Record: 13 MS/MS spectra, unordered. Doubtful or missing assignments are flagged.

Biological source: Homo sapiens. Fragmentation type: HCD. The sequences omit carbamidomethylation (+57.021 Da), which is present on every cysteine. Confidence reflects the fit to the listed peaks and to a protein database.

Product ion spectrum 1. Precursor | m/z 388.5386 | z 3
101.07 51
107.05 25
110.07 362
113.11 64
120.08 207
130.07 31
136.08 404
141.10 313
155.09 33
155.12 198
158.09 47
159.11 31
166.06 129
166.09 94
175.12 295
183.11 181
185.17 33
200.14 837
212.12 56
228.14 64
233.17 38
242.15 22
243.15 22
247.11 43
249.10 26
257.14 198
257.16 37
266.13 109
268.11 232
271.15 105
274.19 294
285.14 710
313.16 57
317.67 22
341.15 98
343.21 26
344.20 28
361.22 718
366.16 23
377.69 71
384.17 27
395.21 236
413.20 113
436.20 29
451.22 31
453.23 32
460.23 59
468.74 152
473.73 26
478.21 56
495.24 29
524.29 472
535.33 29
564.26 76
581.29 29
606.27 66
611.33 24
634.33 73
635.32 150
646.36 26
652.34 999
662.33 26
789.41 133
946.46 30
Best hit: NIFHQYSVR [99%]
Precursor error: +4.8 ppm
Organism: Homo sapiens
Residues whose order the peaks leave open: N1-I2
Marked peaks: 101.07 is Q immonium, 110.07 is H immonium, 120.08 is F immonium, 136.08 is Y immonium, 158.09 is y1-NH3, 175.12 is y1, 200.14 is a2, 228.14 is b2, 257.14 is FH-CO internal, 257.16 is y2-NH3, 266.13 is HQ internal, 274.19 is y2, 285.14 is FH internal, 317.67 is y5-H2O 2+, 343.21 is y3-H2O, 344.20 is y3-NH3, 361.22 is y3, 395.21 is y6 2+, 413.20 is FHQ internal, 460.23 is y7-NH3 2+, 468.74 is y7 2+, 524.29 is y4, 634.33 is y5-H2O, 635.32 is y5-NH3, 652.34 is y5, 789.41 is y6

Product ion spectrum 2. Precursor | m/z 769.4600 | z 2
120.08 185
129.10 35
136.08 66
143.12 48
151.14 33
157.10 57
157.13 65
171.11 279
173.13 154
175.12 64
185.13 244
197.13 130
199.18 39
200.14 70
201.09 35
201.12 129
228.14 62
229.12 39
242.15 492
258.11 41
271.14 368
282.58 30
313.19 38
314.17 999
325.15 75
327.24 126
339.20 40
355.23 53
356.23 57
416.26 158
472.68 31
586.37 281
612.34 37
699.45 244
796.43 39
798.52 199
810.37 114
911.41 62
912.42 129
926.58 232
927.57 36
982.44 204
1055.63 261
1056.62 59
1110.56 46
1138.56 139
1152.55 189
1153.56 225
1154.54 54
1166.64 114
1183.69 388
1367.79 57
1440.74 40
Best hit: VAAIQEQVLGLGALR [99%]
Precursor error: +4.3 ppm
Organism: Homo sapiens
Residues whose order the peaks leave open: V1-A2, G10-L11, G12-L14
Marked peaks: 143.12 is a2, 171.11 is b2, 175.12 is y1, 228.14 is GLG internal, 242.15 is b3, 313.19 is AIQ internal, 327.24 is a4, 355.23 is b4, 416.26 is y4, 586.37 is y6, 612.34 is b6, 699.45 is y7, 798.52 is y8, 926.58 is y9, 1055.63 is y10, 1166.64 is y11-NH3, 1183.69 is y11, 1367.79 is y13

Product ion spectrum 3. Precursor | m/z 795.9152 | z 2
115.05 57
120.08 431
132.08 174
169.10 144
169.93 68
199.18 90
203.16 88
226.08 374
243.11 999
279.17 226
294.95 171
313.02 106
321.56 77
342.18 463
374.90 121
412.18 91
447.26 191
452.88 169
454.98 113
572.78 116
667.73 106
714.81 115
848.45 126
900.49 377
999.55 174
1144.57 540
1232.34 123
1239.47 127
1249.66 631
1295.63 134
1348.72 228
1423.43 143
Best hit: NQVSYVRPAEPAFL [90%]
Precursor error: -2.7 ppm
Organism: Homo sapiens
Residues whose order the peaks leave open: N1-Q2, S4-Y5, R7-E10, P11-A12, F13-L14
Marked peaks: 120.08 is F immonium, 169.10 is PA internal, 226.08 is b2-NH3, 243.11 is b2, 279.17 is y2, 342.18 is b3, 412.18 is b4-NH3, 447.26 is y4, 900.49 is y8, 999.55 is y9, 1144.57 is b10, 1249.66 is y11, 1295.63 is b12-NH3, 1348.72 is y12

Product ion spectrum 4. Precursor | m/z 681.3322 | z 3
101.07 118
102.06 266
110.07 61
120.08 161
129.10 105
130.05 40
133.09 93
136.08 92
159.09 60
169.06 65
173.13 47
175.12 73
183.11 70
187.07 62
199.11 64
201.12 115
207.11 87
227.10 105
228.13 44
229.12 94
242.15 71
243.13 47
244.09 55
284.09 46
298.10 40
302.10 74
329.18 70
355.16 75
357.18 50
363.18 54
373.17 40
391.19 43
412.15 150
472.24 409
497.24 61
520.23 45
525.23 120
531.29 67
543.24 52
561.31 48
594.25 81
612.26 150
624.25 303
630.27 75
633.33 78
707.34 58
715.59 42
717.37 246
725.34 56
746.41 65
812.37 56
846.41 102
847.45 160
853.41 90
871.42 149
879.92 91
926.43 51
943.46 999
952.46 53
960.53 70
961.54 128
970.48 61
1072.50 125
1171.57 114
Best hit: EGEGGLSLQVEPEWRNEL [99%]
Precursor error: -0.2 ppm
Organism: Homo sapiens
Residues whose order the peaks leave open: E1-G2, E3-L6, L8-Q9, R15-L18
Marked peaks: 101.07 is Q immonium, 102.06 is a1, 159.09 is W immonium, 169.06 is b2-H2O, 173.13 is LS-CO internal, 183.11 is LS-H2O internal, 187.07 is b2, 199.11 is EP-CO internal, 201.12 is LS internal, 227.10 is EP internal, 228.13 is QV internal, 229.12 is VE internal, 242.15 is LQ internal, 243.13 is y2-H2O, 244.09 is NE internal, 298.10 is b3-H2O, 329.18 is SLQ internal, 357.18 is y3-H2O, 412.15 is b5-H2O, 472.24 is y7 2+, 525.23 is b6-H2O, 531.29 is y4, 543.24 is b6, 612.26 is b7-H2O, 630.27 is b7, 717.37 is y5, 725.34 is b8-H2O, 812.37 is PEWRNE internal, 846.41 is y6, 853.41 is b9-H2O, 871.42 is b9, 926.43 is y7-NH3, 943.46 is y7, 952.46 is b10-H2O, 970.48 is b10, 1072.50 is y8, 1171.57 is y9

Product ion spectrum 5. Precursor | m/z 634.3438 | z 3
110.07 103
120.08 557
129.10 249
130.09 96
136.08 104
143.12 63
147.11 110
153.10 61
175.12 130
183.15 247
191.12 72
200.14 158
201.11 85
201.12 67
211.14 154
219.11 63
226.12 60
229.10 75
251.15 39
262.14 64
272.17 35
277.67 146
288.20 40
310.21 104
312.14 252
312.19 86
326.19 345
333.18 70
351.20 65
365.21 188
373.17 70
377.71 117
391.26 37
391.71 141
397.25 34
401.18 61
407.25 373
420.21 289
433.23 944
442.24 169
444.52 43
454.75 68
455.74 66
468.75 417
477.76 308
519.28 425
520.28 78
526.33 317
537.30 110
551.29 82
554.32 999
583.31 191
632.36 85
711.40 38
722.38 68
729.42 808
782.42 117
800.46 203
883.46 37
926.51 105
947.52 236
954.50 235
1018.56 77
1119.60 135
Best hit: RIHFPMTAFAPIVSADK [99%]
Precursor error: +3.5 ppm
Organism: Homo sapiens
Residues whose order the peaks leave open: R1-H3
Marked peaks: 110.07 is H immonium, 120.08 is F immonium, 129.10 is y1-H2O, 130.09 is y1-NH3, 147.11 is y1, 183.15 is PI-CO internal, 191.12 is AF-CO internal, 201.11 is PM-CO internal, 211.14 is PI internal, 219.11 is AF internal, 229.10 is PM internal, 251.15 is IH internal, 262.14 is y2, 277.67 is b4 2+, 310.21 is PIV internal, 326.19 is b5 2+, 333.18 is y3, 365.21 is y7 2+, 373.17 is VSAD internal, 391.71 is b6 2+, 397.25 is PIVS internal, 401.18 is PMTA internal, 407.25 is b3, 420.21 is y4, 433.23 is b7-H2O 2+, 442.24 is b7 2+, 468.75 is b8-H2O 2+, 477.76 is b8 2+, 519.28 is y5, 526.33 is a4, 537.30 is b4-NH3, 551.29 is b9 2+, 554.32 is b4, 583.31 is PIVSAD internal, 632.36 is y6, 729.42 is y7, 782.42 is b6, 800.46 is y8, 883.46 is b7, 926.51 is a8, 947.52 is y9, 954.50 is b8, 1018.56 is y10, 1119.60 is y11

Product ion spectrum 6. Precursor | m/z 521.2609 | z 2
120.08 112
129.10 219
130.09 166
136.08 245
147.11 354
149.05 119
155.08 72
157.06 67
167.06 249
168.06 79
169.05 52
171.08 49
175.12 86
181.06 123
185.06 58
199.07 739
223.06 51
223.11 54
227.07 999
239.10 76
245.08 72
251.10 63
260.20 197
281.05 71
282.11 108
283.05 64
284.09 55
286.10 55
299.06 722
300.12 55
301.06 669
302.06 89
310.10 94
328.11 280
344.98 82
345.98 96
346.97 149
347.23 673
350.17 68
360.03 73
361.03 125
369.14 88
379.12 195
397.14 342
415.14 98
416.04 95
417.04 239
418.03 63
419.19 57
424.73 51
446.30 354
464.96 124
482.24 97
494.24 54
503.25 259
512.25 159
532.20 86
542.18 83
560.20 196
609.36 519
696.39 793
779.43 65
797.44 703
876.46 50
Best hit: [Acetyl]-SDTSYVSLK [99%]
Precursor error: +4.5 ppm
Organism: Homo sapiens
Residues whose order the peaks leave open: S1-D2
Marked peaks: 129.10 is y1-H2O, 130.09 is y1-NH3, 136.08 is Y immonium, 147.11 is y1, 223.11 is SY-CO internal, 227.07 is b2-H2O, 245.08 is b2, 251.10 is SY internal, 260.20 is y2, 328.11 is b3-H2O, 347.23 is y3, 350.17 is SYV internal, 415.14 is b4-H2O, 446.30 is y4, 512.25 is parent-H2O 2+, 609.36 is y5, 696.39 is y6, 779.43 is y7-H2O, 797.44 is y7

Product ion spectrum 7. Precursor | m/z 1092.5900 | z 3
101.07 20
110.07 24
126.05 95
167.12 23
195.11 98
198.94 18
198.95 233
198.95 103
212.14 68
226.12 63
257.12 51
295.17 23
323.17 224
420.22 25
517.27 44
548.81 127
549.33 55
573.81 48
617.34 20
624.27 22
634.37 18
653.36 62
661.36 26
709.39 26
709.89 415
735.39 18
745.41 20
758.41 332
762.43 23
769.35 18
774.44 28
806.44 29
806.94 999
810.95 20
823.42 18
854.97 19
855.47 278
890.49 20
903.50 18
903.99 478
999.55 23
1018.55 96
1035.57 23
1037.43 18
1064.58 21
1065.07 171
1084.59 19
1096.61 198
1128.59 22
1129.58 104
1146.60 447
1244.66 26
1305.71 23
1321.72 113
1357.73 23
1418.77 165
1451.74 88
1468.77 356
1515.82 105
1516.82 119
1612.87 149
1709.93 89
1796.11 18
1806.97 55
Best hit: [Carbamyl]-SRPPEERPPGLPLPPPPPSSSAVFRLDQVI [60%]
Marked peaks: 101.07 is Q immonium, 167.12 is PP-CO internal, 195.11 is PP internal, 661.36 is y12 2+, 709.89 is y13 2+, 735.39 is b13 2+, 758.41 is y14 2+, 806.94 is y15 2+, 855.47 is y16 2+, 903.99 is y17 2+, 1065.07 is b20 2+, 1321.72 is y12, 1418.77 is y13, 1515.82 is y14, 1516.82 is y14 isotope, 1612.87 is y15, 1709.93 is y16, 1806.97 is y17

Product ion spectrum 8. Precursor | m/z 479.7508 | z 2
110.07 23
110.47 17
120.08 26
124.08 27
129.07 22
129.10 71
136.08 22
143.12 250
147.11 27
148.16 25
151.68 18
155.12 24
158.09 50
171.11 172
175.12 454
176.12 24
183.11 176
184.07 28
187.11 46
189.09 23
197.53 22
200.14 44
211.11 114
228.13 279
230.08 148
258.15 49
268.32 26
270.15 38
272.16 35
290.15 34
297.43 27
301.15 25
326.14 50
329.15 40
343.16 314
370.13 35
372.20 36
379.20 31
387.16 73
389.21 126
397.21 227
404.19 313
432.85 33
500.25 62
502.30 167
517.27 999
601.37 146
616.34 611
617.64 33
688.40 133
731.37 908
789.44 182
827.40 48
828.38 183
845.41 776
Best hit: INDVINDR [99%]
Precursor error: -0.9 ppm
Organism: Homo sapiens
Residues whose order the peaks leave open: none
Marked peaks: 158.09 is y1-NH3, 175.12 is y1, 200.14 is a2, 211.11 is b2-NH3, 228.13 is b2, 230.08 is ND internal, 290.15 is y2, 326.14 is b3-NH3, 329.15 is NDV internal, 343.16 is b3, 387.16 is y3-NH3, 404.19 is y3, 500.25 is y4-NH3, 517.27 is y4, 616.34 is y5, 731.37 is y6, 827.40 is y7-H2O, 828.38 is y7-NH3, 845.41 is y7

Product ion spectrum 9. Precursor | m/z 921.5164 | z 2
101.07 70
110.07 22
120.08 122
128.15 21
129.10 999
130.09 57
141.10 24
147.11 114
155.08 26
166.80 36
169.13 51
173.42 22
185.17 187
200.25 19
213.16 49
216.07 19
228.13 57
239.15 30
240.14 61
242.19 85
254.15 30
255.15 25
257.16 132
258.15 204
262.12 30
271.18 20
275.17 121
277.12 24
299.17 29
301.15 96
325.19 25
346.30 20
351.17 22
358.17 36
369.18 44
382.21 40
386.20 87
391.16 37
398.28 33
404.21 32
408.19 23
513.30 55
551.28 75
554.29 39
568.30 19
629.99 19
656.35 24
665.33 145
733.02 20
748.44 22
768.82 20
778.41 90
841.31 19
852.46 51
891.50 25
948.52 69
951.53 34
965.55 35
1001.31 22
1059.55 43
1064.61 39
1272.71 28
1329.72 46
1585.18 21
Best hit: VLKGDGPVQGIINFEQK [99%]
Precursor error: +7.4 ppm
Organism: Homo sapiens
Residues whose order the peaks leave open: V1-L2, K3-G4, P7-Q9
Marked peaks: 101.07 is Q immonium, 120.08 is F immonium, 129.10 is y1-H2O, 130.09 is y1-NH3, 147.11 is y1, 155.08 is GP internal, 185.17 is a2, 213.16 is b2, 228.13 is VQ internal, 242.19 is LK internal, 254.15 is GPV internal, 257.16 is y2-H2O, 258.15 is y2-NH3, 262.12 is NF internal, 275.17 is y2, 277.12 is FE internal, 299.17 is QGI internal, 301.15 is KGD internal, 325.19 is PVQ internal, 358.17 is KGDG internal, 369.18 is DGPV internal, 382.21 is GPVQ internal, 386.20 is y3-H2O, 391.16 is NFE internal, 398.28 is b4, 404.21 is y3, 513.30 is b5, 551.28 is y4, 665.33 is y5, 748.44 is b8-H2O, 778.41 is y6, 891.50 is y7, 948.52 is y8, 951.53 is b10, 1059.55 is y9-NH3, 1064.61 is b11, 1272.71 is y11, 1329.72 is y12

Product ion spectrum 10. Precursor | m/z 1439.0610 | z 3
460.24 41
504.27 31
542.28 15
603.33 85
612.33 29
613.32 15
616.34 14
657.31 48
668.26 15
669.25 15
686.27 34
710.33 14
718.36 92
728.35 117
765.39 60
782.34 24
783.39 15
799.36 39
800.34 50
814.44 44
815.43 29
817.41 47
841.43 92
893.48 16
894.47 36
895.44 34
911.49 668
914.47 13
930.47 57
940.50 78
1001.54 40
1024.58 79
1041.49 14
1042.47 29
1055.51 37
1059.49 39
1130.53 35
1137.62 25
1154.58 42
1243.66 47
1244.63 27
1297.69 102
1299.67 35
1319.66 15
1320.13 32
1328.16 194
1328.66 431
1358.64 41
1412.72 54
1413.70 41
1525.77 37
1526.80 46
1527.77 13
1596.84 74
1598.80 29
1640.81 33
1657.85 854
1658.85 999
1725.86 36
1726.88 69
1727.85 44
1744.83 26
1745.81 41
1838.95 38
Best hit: N[Deamidated]MPWFKGWKVTRKDGNASGTTLLEALDCILPPTRPTDK [50%]; alternatively NMPWFKGWKVTRKDGNASGTTLLEALDCILPPTRPTDK selected as M+1 [20%]; alternatively NMPWFKGWKVTRKDGN[Deamidated]ASGTTLLEALDCILPPTRPTDK [15%]
Marked peaks (first sequence): 460.24 is y4, 616.34 is y5, 814.44 is y7, 893.48 is y8-H2O, 894.47 is y8-NH3, 911.49 is y8, 1024.58 is y9, 1297.69 is y11, 1319.66 is y25-NH3 2+, 1328.16 is y25 2+, 1328.66 is y25 2+ isotope, 1412.72 is y12, 1596.84 is y14, 1725.86 is y15, 1726.88 is y15 isotope, 1838.95 is y16

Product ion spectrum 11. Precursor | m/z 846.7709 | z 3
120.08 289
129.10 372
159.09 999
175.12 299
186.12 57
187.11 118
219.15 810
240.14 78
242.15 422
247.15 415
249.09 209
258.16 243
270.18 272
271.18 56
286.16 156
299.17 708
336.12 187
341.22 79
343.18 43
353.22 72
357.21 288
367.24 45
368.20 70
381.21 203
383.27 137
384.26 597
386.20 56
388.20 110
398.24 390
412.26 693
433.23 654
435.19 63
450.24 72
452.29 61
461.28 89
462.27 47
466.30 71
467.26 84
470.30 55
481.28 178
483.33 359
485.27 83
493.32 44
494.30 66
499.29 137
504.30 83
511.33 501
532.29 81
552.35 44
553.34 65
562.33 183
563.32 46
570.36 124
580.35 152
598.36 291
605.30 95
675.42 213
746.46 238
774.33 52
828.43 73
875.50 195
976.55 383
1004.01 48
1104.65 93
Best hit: FVWVGKDSQEEEKTEALTSAKR [99%]
Precursor error: +5.8 ppm
Organism: Homo sapiens
Residues whose order the peaks leave open: F1-V2, G5-E12, S19-K21
Marked peaks: 120.08 is F immonium, 159.09 is W immonium, 175.12 is y1, 219.15 is a2, 247.15 is b2, 343.18 is WVG internal, 433.23 is b3, 461.28 is y4, 504.30 is a4, 532.29 is b4, 562.33 is y5, 675.42 is y6, 746.46 is y7, 875.50 is y8, 976.55 is y9, 1004.01 is y18 2+, 1104.65 is y10

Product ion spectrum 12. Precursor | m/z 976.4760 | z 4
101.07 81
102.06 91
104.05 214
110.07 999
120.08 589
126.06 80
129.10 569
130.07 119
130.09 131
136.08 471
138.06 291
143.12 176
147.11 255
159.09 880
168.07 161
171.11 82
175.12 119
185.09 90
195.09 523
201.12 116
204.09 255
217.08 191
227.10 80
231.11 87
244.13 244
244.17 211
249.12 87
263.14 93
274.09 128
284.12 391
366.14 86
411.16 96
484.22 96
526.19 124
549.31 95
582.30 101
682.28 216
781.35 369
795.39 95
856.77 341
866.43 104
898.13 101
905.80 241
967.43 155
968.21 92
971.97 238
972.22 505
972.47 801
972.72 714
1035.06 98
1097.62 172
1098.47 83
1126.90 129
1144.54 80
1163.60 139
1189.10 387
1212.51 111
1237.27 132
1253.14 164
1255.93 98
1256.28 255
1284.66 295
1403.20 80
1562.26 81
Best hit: HGTDDGVVWMNWKGSWYSMRKMSMKIRPFFPQ [90%]
Precursor error: +7.2 ppm
Organism: Homo sapiens
Residues whose order the peaks leave open: T3-D4, G6-V7, G14-F30, P31-Q32
Marked peaks: 101.07 is Q immonium, 104.05 is M immonium, 110.07 is H immonium, 120.08 is F immonium, 136.08 is Y immonium, 159.09 is W immonium, 195.09 is b2, 217.08 is TD internal, 227.10 is y2-NH3, 244.13 is y2, 411.16 is b4, 484.22 is b9 2+, 526.19 is b5, 682.28 is b7, 781.35 is b8, 967.43 is b9, 971.97 is parent-H2O 4+, 972.22 is parent-NH3 4+, 972.47 is parent-NH3 4+ isotope, 972.72 is parent-NH3 4+ 2nd isotope, 1098.47 is b10, 1189.10 is y19 2+, 1212.51 is b11, 1253.14 is y20 2+, 1255.93 is y31 3+, 1256.28 is y31 3+ isotope, 1403.20 is y22 2+

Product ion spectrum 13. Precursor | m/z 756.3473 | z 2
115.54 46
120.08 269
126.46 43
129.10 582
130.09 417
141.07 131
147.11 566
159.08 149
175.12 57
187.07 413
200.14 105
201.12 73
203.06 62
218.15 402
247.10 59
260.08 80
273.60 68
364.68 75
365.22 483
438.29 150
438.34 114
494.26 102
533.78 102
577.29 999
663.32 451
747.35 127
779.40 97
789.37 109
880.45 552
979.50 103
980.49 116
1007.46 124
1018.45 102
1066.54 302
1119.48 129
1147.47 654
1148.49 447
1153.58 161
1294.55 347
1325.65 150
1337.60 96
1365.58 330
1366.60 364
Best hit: GEGDSSVTREEFAK [99%]
Precursor error: -6.6 ppm
Organism: Homo sapiens
Residues whose order the peaks leave open: G1-E2, G3-D4, S6-V7, R9-E10
Marked peaks: 120.08 is F immonium, 129.10 is y1-H2O, 130.09 is y1-NH3, 147.11 is y1, 159.08 is a2, 187.07 is b2, 200.14 is y2-H2O, 201.12 is y2-NH3, 203.06 is DS internal, 218.15 is y2, 260.08 is GDS internal, 365.22 is y3, 494.26 is y4, 533.78 is y9 2+, 577.29 is y10 2+, 663.32 is y12 2+, 747.35 is parent-H2O 2+, 779.40 is y6, 880.45 is y7, 1018.45 is b10, 1066.54 is y9, 1119.48 is a11, 1147.47 is b11, 1153.58 is y10, 1294.55 is b12, 1365.58 is b13